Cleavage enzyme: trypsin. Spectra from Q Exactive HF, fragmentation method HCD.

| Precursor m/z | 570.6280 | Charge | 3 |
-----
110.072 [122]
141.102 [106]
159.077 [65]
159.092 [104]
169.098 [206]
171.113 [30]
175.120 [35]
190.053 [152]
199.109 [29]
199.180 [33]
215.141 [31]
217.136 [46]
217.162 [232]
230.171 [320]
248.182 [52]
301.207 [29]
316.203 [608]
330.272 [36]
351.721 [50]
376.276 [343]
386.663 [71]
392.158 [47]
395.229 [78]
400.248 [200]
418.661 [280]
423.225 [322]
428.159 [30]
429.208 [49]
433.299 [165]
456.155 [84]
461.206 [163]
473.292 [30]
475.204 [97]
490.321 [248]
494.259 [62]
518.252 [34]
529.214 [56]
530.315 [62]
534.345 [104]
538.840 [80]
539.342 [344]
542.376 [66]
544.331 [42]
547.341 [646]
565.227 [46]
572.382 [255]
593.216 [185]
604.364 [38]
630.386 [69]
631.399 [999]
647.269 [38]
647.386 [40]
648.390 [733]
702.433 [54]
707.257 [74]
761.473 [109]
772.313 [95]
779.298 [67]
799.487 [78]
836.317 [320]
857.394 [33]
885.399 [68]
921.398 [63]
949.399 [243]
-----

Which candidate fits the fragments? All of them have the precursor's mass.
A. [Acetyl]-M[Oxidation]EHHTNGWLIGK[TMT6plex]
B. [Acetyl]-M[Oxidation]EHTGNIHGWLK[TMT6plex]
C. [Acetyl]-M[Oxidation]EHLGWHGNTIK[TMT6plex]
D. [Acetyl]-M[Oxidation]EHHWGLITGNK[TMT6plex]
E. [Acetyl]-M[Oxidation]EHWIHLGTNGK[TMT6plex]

The answer is D. The counts of b and y ions that match are 5 for A, 3 for B, 6 for C, 13 for D and 6 for E.

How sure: 0.99
Annotated peaks:
- Imm-H, 110.07
- internal TG, 159.08
- Imm-W, 159.09
- internal GL, 171.11
- b1, 190.05
- internal IT, 215.14
- whole tag, 230.17
- y1, 376.28
- b3-CH4SO, 392.16
- b6(2+), 418.66
- a3, 428.16
- b3, 456.16
- internal HHW, 461.21
- y2-NH3, 473.29
- b7(2+), 475.20
- y2, 490.32
- b4-CH4SO, 529.21
- y3-NH3, 530.32
- y3, 547.34
- b4, 593.22
- y4-H2O, 630.39
- y4, 648.39
- y5, 761.47
- b6-CH4SO, 772.31
- b5, 779.30
- b6, 836.32
- b7-CH4SO, 885.40
- b7, 949.40